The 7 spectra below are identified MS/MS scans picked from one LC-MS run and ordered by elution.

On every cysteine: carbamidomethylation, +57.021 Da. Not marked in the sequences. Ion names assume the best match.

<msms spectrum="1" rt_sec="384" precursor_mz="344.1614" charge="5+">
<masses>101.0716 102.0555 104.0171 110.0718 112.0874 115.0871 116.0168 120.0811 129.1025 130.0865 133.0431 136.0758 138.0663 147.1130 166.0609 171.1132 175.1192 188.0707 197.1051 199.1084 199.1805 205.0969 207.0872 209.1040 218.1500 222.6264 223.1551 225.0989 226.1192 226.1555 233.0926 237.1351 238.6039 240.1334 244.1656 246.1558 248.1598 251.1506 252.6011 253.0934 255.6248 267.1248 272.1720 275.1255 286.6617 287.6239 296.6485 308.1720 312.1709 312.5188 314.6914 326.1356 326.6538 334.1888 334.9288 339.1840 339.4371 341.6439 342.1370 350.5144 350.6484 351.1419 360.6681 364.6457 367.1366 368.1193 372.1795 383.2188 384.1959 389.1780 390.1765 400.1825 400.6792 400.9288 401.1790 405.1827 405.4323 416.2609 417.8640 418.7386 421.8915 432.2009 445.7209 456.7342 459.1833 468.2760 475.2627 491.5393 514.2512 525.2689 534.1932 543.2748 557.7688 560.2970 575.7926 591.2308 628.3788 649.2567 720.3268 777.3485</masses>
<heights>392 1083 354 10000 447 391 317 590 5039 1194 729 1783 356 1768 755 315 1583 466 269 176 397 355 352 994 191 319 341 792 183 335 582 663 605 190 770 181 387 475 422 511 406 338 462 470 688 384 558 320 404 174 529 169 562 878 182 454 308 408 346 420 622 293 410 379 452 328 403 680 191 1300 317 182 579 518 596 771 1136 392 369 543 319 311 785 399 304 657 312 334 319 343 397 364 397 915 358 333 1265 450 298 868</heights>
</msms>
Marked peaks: 147.1130: y1 +K, 244.1656: y2 +P, 560.2970: y4 +CR, 720.3268: y5 +C, 360.6681: y5++, 777.3485: y6 +G, 389.1780: y6++, 445.7209: y7++ +L, 514.2512: y8++ +H, 557.7688: y9++ +S, 372.1795: y9+++, 417.8640: y10+++ +H, 237.1351: b2 +VH, 129.1025: y1-H2O, 130.0865: y1-NH3, 226.1555: y2-H2O, 543.2748: y4-NH3, 308.1720: internal HLG, 367.1366: internal HND, 534.1932: internal GCCR, 110.0718: imm H, 112.0874: imm R-NH3, 133.0431: imm C(cam)
First choice: VHNDHSHLGCCRPK
Confidence: very high
Runners-up: -
Precursor mass error: -1.5 ppm
Backbone bonds with an ion: 10 of 13
Protein: Spermatogenesis-associated protein 6 (SPATA6, Q9NWH7)

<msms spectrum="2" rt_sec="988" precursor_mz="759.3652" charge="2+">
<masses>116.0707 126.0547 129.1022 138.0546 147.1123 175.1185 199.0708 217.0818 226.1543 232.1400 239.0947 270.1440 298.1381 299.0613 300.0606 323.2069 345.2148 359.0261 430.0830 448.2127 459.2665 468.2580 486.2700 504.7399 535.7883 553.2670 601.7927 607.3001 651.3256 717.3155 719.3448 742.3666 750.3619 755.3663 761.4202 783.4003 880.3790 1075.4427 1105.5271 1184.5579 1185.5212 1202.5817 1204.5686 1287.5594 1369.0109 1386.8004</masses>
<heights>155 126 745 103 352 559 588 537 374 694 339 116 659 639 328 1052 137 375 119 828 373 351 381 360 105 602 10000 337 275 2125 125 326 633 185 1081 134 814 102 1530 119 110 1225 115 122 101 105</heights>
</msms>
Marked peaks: 175.1185: y1 +R, 232.1400: y2 +G, 448.2127: y4 +SE, 717.3155: y7 +PGD, 880.3790: y8 +Y, 504.7399: y9++ +K, 1105.5271: y10 +P, 553.2670: y10++, 1202.5817: y11 +P, 601.7927: y11++, 651.3256: y12++ +V, 217.0818: b2 +ES, 1184.5579: y11-H2O, 199.0708: b2-H2O, 298.1381: b3-H2O, 783.4003: b7-H2O, 750.3619: parent-H2O++, 226.1543: internal PK, 323.2069: internal PPK, 486.2700: internal PPKY
First choice: ESVPPKYPGDSEGR
Confidence: very high
Runners-up: -
Precursor mass error: +0.0 ppm
Backbone bonds with an ion: 9 of 13
Protein: T-complex protein 11 homolog (TCP11, Q8WWU5)

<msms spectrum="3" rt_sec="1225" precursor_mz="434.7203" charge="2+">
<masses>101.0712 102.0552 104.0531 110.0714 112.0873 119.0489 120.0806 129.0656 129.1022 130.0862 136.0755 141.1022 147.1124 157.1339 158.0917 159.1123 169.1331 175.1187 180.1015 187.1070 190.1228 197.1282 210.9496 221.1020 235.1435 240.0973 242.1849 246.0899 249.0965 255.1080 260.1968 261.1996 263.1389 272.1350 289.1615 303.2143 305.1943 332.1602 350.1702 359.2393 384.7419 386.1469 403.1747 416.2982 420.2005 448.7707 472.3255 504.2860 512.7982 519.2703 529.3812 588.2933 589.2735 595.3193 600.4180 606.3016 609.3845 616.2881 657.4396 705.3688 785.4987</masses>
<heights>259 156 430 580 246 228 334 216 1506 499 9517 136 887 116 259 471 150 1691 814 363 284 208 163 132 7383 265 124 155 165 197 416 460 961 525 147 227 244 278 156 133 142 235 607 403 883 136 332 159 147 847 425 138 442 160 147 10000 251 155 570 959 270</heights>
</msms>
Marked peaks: 175.1187: y1 +R, 289.1615: y2 +N, 420.2005: y3 +M, 519.2703: y4 +V, 606.3016: y5 +S, 705.3688: y6 +V, 263.1389: b2 +YV, 350.1702: b3 +S, 158.0917: y1-NH3, 272.1350: y2-NH3, 403.1747: y3-NH3, 588.2933: y5-H2O, 589.2735: y5-NH3, 332.1602: b3-H2O, 235.1435: a2, 159.1123: internal VS-CO, 187.1070: internal VS, 246.0899: internal MN, 104.0531: imm M, 112.0873: imm R-NH3, 136.0755: imm Y
First choice: YVSVMNR
Confidence: very high
Runners-up: -
Precursor mass error: -1.4 ppm
Backbone bonds with an ion: 6 of 6
Protein: Speriolin (SPATC1, Q76KD6)

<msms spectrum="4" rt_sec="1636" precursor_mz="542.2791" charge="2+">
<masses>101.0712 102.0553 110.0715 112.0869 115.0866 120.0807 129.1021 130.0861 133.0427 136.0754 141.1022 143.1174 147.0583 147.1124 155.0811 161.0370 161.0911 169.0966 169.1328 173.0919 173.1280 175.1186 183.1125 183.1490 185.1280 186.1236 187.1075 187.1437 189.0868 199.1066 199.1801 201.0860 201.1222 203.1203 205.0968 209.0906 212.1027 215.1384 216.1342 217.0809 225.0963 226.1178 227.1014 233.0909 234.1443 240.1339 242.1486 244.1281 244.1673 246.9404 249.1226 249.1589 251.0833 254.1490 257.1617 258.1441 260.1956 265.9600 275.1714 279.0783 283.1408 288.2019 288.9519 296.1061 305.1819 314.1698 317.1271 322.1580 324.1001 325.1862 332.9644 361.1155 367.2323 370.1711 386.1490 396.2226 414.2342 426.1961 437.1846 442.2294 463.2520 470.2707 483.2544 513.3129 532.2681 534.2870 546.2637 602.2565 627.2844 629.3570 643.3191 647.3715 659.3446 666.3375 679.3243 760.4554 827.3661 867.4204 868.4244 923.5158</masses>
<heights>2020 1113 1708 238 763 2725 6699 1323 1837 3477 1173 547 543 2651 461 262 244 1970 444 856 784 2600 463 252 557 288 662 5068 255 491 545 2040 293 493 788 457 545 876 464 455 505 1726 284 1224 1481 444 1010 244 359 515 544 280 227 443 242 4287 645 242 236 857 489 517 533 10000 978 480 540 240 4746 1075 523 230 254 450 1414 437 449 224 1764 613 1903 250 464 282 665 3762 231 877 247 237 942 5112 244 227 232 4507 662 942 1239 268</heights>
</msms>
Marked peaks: 147.1124: y1 +K, 234.1443: y2 +S, 305.1819: y3 +A, 463.2520: y5 +GT, 534.2870: y6 +A, 647.3715: y7 +I, 760.4554: y8 +I, 923.5158: y9 +Y, 324.1001: b2 +CY, 437.1846: b3 +I, 129.1021: y1-H2O, 130.0861: y1-NH3, 216.1342: y2-H2O, 629.3570: y7-H2O, 133.0427: a1, 296.1061: a2, 242.1486: internal IAG, 136.0754: imm Y
First choice: CYIIAGTASK
Confidence: very high
Runners-up: -
Precursor mass error: +0.6 ppm
Backbone bonds with an ion: 8 of 9
Protein: Enolase 4 (ENO4, A6NNW6)

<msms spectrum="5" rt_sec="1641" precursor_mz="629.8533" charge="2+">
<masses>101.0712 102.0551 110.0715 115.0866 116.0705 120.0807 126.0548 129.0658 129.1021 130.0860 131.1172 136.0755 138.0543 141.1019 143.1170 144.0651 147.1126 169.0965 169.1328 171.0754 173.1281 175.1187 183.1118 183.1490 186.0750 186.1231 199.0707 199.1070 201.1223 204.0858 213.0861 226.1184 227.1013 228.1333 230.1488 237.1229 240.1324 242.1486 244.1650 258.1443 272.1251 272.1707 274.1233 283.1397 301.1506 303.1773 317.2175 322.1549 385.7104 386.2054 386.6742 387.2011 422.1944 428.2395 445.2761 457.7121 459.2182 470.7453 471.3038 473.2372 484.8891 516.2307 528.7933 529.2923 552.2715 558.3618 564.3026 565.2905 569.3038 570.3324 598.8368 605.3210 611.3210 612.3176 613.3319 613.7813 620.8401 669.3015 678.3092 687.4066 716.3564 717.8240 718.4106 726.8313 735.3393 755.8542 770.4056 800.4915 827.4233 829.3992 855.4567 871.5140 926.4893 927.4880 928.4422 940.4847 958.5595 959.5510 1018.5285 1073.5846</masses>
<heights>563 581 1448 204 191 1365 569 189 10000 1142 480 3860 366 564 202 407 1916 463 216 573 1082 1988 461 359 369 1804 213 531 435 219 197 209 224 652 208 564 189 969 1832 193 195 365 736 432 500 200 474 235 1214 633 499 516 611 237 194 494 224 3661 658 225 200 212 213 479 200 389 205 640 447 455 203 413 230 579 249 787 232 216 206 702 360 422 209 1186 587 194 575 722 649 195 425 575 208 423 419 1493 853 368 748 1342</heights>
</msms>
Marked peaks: 147.1126: y1 +K, 317.2175: y3 +AV, 445.2761: y4 +Q, 558.3618: y5 +L, 687.4066: y6 +E, 800.4915: y7 +I, 871.5140: y8 +A, 958.5595: y9 +S, 1073.5846: y10 +D, 186.1231: b2 +GK, 301.1506: b3 +D, 459.2182: b5 +SA, 129.1021: y1-H2O, 130.0860: y1-NH3, 169.0965: b2-NH3, 283.1397: b3-H2O, 620.8401: parent-H2O++, 101.0712: imm Q, 102.0551: imm E
First choice: GKDSAIELQAVK
Confidence: very high
Runners-up: -
Precursor mass error: -0.7 ppm
Backbone bonds with an ion: 9 of 11
Protein: Cylicin-2 (CYLC2, Q14093)

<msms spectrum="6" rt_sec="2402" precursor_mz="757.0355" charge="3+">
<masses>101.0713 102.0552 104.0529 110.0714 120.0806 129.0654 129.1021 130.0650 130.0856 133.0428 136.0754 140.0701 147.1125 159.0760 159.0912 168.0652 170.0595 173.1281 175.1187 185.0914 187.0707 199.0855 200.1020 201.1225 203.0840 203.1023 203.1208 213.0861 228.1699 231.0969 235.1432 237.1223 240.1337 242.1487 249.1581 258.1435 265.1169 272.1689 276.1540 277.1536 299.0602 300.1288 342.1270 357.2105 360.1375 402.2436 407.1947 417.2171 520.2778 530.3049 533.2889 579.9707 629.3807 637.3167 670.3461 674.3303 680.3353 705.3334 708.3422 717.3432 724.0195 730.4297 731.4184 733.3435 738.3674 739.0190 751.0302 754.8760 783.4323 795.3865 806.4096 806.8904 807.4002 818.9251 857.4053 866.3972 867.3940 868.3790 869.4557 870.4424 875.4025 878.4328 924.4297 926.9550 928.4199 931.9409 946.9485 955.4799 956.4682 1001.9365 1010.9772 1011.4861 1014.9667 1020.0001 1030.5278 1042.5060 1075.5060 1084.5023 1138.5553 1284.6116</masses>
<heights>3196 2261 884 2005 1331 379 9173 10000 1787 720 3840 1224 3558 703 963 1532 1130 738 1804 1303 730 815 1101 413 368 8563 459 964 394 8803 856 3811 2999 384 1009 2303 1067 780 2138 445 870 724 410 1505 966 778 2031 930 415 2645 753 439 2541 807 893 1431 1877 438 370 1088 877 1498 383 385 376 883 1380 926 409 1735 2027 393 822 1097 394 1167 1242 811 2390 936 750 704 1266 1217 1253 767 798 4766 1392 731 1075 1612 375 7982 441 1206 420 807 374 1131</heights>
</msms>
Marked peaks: 147.1125: y1 +K, 276.1540: y2 +E, 407.1947: y3 +M, 520.2778: y4 +L, 708.3422: y6 +ST, 795.3865: y7 +S, 924.4297: y8 +E, 1138.5553: y10 +TL, 705.3334: y12++ +RD, 754.8760: y13++ +V, 818.9251: y14++ +K, 869.4557: y15++ +T, 926.9550: y16++ +D, 955.4799: y17++ +G, 637.3167: y17+++, 1020.0001: y18++ +E, 680.3353: y18+++, 1084.5023: y19++ +E, 231.0969: b2 +TE, 360.1375: b3 +E, 875.4025: b16++, 931.9409: b17++ +L, 129.1021: y1-H2O, 130.0856: y1-NH3, 258.1435: y2-H2O, 130.0650: y2-NH3++, 946.9485: y17-NH3++, 1010.9772: y18-H2O++, 1011.4861: y18-NH3++, 1075.5060: y19-H2O++, 213.0861: b2-H2O, 342.1270: b3-H2O, 866.3972: b16-H2O++, 203.1023: a2, 751.0302: parent-H2O+++, 159.0760: internal EG-CO, 187.0707: internal EG, 228.1699: internal KV, 102.0552: imm E, 104.0529: imm M
First choice: TEEGDTKVRDTLESSTLMEK
Confidence: very high
Runners-up: -
Precursor mass error: +2.4 ppm
Backbone bonds with an ion: 16 of 19
Protein: Coiled-coil domain-containing protein 183 (CCDC183, Q5T5S1)

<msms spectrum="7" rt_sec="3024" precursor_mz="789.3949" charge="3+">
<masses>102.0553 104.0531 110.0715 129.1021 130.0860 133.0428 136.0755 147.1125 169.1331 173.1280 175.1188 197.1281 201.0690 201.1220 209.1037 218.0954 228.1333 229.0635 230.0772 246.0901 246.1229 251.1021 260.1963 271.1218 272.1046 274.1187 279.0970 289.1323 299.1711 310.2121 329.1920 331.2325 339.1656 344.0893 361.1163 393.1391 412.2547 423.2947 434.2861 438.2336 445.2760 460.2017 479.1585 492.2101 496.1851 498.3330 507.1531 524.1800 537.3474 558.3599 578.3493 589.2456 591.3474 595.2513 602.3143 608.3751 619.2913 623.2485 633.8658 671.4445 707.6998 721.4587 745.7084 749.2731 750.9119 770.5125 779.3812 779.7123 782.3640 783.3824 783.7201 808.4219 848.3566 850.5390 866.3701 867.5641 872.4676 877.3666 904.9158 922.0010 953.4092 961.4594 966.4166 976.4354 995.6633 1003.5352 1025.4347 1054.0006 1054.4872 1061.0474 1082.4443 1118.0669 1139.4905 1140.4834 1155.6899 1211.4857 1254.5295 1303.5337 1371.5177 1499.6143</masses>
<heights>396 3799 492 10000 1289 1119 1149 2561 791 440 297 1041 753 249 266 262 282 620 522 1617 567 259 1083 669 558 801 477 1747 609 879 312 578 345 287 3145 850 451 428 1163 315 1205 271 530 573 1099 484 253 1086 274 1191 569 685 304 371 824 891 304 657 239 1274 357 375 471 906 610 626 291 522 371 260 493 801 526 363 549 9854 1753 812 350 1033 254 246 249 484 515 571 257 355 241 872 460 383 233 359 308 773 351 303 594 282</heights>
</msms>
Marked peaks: 147.1125: y1 +K, 260.1963: y2 +L, 331.2325: y3 +A, 445.2760: y4 +N, 558.3599: y5 +I, 671.4445: y6 +I, 770.5125: y7 +V, 867.5641: y8 +P, 434.2861: y8++, 995.6633: y9 +K, 498.3330: y9++, 1155.6899: y10 +C, 578.3493: y10++, 750.9119: y13++ +SEE, 808.4219: y14++ +D, 872.4676: y15++ +K, 922.0010: y16++ +V, 1003.5352: y17++ +Y, 1061.0474: y18++ +D, 707.6998: y18+++, 1118.0669: y19++ +N, 246.0901: b2 +MN, 361.1163: b3 +D, 524.1800: b4 +Y, 623.2485: b5 +V, 866.3701: b7 +KD, 953.4092: b8 +S, 1082.4443: b9 +E, 1211.4857: b10 +E, 1371.5177: b11 +C, 1499.6143: b12 +K, 904.9158: b15++ +PVI, 961.4594: b16++ +I, 1054.0006: b18++ +NA, 129.1021: y1-H2O, 130.0860: y1-NH3, 850.5390: y8-NH3, 633.8658: y11-H2O++, 229.0635: b2-NH3, 344.0893: b3-NH3, 507.1531: b4-NH3, 218.0954: a2, 496.1851: a4, 595.2513: a5, 783.7201: parent-NH3+++, 169.1331: internal PV-CO, 197.1281: internal PV, 228.1333: internal IN, 230.0772: internal ND, 251.1021: internal DY-CO, 279.0970: internal DY, 289.1323: internal CK, 299.1711: internal INA, 310.2121: internal PVI, 393.1391: internal NDY, 412.2547: internal IINA, 423.2947: internal PVII, 460.2017: internal KDSE, 492.2101: internal NDYV, 608.3751: internal PVIINA, 102.0553: imm E, 104.0531: imm M, 133.0428: imm C(cam), 136.0755: imm Y
First choice: MNDYVKDSEECKPVIINALK
Confidence: very high
Runners-up: -
Precursor mass error: -1.2 ppm
Backbone bonds with an ion: 19 of 19
Protein: Kelch-like protein 10 (KLHL10, Q6JEL2)

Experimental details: Source species: Homo sapiens. Sample details: material: ejaculated spermatozoa. The proteins had been digested by trypsin. Ions fragmented via HCD.